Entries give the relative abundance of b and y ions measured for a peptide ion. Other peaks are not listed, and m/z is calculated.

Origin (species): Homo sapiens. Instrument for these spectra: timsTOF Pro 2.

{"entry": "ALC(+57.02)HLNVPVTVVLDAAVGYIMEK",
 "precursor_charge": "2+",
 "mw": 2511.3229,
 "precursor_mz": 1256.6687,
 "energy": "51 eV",
 "mz_values": [407.196,482.218,595.302,709.345,740.365,808.413,905.466,1004.535,1096.534,1209.618,1303.719,1308.687,1416.803,1602.867,1607.871,1673.904],
 "intensity_values": [7543,1271,1780,9999,3388,5761,1017,2203,2119,4152,847,1017,1017,1949,847,1864],
 "assignment": ["y3","b4","b5","b6","y6","b7","b8","b9","y10","y11","b12","y12","b13","b15","y15","b16"]}

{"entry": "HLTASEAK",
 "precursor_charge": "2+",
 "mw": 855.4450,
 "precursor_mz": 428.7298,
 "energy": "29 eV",
 "mz_values": [347.193,434.225,505.262,510.267,606.309,639.310],
 "intensity_values": [5307,9389,4897,6122,7958,9999],
 "assignment": ["y3","y4","y5","b5","y6","b6"]}

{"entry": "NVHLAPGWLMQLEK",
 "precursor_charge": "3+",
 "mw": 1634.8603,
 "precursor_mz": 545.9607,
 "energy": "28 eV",
 "mz_values": [351.178,381.215,389.239,438.230,464.262,494.772,517.298,535.299,551.292,648.339,689.373,745.385,761.416,761.423,875.452,947.502,1101.576],
 "intensity_values": [9999,2403,5288,2115,8271,2307,7787,5385,4807,9325,6347,1250,7309,5961,9521,3654,961],
 "assignment": ["b3","y6++","y3","b8++","b4","b9++","y4","b5","y9++","y5","b7","b13++","y13++","y6","b8","y7","y9"]}